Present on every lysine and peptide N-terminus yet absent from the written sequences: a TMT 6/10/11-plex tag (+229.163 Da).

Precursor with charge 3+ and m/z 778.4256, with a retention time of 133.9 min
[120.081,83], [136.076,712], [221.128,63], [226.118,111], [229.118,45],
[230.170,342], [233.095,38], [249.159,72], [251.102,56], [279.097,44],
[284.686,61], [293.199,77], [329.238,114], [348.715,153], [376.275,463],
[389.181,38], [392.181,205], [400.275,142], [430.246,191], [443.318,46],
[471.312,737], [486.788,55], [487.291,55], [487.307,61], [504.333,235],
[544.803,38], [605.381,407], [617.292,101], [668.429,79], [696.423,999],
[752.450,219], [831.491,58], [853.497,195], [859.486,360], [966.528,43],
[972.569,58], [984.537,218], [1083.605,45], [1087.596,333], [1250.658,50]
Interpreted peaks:
696.423 b5
471.312 b3
136.076 immonium Y
376.275 y1
605.381 y3
859.486 b6
230.170 whole tag
1087.596 b8
504.333 y2
752.450 y4
984.537 y6
392.181 int(YID)
853.497 y5
400.275 b2
329.238 b1
226.118 int(PQ)
617.292 int(PQYID)
120.081 immonium F
668.429 a5
487.307 y2-NH3
972.569 b7
831.491 a6
251.102 int(DY-CO)
1250.658 b9
443.318 a3
229.118 int(ID)
1083.605 y7
279.097 int(DY)
966.528 y6-H2O
233.095 int(MT)
389.181 int(PQY)
Leading candidate: VAAPQYIDYVMTFTQK [99%]
Modifications: only the fixed ones
Elemental formula: C103[13C]8H171N21[15N]2O29S
Precursor error: +0.3 ppm
Bonds covered: 14 of 15
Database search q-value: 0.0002
Measured neutral mass: 2332.255 Da

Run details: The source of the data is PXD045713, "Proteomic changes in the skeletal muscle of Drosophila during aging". The specimen is from Drosophila melanogaster. Cleavage enzyme: trypsin. Acquisition: HCD on Orbitrap Fusion.